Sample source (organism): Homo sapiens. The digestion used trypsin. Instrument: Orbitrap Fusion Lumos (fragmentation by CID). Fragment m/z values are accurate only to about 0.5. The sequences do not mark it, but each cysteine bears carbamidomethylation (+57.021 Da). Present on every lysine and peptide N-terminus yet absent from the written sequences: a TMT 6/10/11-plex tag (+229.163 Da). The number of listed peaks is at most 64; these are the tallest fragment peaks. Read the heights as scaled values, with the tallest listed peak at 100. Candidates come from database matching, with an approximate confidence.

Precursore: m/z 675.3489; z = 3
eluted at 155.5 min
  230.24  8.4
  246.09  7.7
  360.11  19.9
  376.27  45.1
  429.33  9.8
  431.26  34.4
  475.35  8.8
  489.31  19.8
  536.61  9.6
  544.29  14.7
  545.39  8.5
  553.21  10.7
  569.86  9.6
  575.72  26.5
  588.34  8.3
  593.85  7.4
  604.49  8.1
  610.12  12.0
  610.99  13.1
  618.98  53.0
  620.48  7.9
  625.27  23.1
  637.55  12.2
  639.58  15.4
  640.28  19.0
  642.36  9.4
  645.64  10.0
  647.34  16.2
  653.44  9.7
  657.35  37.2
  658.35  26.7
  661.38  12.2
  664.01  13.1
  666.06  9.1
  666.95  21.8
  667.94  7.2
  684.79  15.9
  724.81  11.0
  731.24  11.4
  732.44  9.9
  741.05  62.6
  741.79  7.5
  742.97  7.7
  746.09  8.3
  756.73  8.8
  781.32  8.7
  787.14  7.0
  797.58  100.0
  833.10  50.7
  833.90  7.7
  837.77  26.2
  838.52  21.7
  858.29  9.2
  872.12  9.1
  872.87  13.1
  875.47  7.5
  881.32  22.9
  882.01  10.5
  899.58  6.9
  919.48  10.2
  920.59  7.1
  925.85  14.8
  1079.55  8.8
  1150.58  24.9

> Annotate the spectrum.
246.09 [y(2)]; 360.11 [y(3)]; 431.26 [y(4)]; 544.29 [y(5)]; 657.35 [y(6)]; 919.48 [y(8)]; 575.72 [y(10)++]; 618.98 [y(11)++]; 647.34 [y(12)++]; 731.24 [b(5)]; 875.47 [b(7)]; 553.21 [b(9)++]; 610.99 [b(10)++]; 741.05 [b(12)++]; 797.58 [b(13)++]; 833.10 [b(14)++]; 640.28 [y(6)-NH3]; 920.59 [y(8) iso1]

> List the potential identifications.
{"SDEGLGSMVDFLLANAR": 0.99}